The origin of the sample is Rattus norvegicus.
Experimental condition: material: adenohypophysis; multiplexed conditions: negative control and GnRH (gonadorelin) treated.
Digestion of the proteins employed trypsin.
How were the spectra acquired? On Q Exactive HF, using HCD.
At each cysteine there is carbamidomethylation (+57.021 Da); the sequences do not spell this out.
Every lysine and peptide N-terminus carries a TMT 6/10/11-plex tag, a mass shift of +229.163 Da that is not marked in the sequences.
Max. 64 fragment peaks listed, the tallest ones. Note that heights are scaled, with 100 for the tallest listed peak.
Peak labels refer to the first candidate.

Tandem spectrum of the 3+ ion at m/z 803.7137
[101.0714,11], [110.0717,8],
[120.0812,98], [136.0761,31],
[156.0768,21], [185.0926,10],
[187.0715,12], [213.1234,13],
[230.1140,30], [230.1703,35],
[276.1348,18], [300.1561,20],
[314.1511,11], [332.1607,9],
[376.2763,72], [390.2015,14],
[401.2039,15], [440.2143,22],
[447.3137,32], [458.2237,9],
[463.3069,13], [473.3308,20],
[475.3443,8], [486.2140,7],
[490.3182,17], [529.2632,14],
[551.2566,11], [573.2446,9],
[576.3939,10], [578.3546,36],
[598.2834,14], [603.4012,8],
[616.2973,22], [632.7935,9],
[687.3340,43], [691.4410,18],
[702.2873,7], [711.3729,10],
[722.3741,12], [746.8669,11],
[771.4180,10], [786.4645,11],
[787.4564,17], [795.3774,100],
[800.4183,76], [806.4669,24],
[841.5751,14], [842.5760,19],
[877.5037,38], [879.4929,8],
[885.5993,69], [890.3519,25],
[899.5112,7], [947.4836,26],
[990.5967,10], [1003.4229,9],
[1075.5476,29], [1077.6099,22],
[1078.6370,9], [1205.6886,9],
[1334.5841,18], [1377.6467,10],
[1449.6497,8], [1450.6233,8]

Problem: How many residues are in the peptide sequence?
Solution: Residues: 19.

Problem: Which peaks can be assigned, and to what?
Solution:
imm Q: 101.0714
imm H: 110.0717
imm F: 120.0812
y1: 156.0768
tag ion: 230.1703
internal PSF-H2O: 314.1511
internal PSF: 332.1607
b1: 390.2015
y4: 486.2140
y5: 573.2446
b3-H2O: 598.2834
b3: 616.2973
b4: 687.3340
y6: 702.2873
b5: 800.4183
y8: 890.3519
b6: 947.4836
b7: 1075.5476
y12: 1334.5841

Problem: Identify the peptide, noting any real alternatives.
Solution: CPEALFQPSFLGMESCGIH (99%)

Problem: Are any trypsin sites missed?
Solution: No, none.

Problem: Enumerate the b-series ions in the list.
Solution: b1, b3, b4, b5, b6 and b7.